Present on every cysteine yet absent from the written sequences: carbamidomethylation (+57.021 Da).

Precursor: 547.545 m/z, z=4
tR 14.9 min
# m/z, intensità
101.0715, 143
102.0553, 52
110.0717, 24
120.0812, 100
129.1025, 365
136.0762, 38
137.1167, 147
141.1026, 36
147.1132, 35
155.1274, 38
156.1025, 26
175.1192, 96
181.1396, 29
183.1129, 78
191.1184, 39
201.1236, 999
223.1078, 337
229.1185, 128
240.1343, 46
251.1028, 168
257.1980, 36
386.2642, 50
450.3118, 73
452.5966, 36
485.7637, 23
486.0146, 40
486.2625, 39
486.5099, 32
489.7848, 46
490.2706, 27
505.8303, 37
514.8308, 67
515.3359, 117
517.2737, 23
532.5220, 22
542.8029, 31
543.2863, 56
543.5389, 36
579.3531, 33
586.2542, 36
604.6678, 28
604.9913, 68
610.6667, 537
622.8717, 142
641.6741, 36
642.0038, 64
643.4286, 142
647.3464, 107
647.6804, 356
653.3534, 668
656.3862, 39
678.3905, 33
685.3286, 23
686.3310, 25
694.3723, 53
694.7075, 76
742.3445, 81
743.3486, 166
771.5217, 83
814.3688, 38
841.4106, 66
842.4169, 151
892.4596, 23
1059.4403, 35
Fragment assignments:
101.0715	Imm-Q
102.0553	Imm-E
175.1192	y1
201.1236	a2
229.1185	b2
257.1980	KK internal
386.2642	y6²⁺
450.3118	y7²⁺
505.8303	y8-H2O²⁺
514.8308	y8²⁺
515.3359	y4
579.3531	y9²⁺
610.6667	y15³⁺
622.8717	y10²⁺
643.4286	y5
653.3534	y16³⁺
678.3905	y11-NH3²⁺
685.3286	b6
686.3310	b6+i
771.5217	y6
814.3688	b7
Candidates, best first:
- DLQGRDEQSEEKKKQLVR picked at isotope +1, probable, 90%
Calculated mass: 2185.1451 Da | Intensity explained: 52% | Cleavages seen: 12 of 17 | Source protein: Myosin-9 (MYH9, P35579) | Location: 1572-1589 | Organism: Homo sapiens | Observed mass: 2186.151 Da (M+1 peak) | Residues whose order the peaks leave open: D1-L2, G4-D6, Q15-V17

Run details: The sample analysed here came from Homo sapiens. Proteolysis was carried out with trypsin. Which fragmentation method? HCD.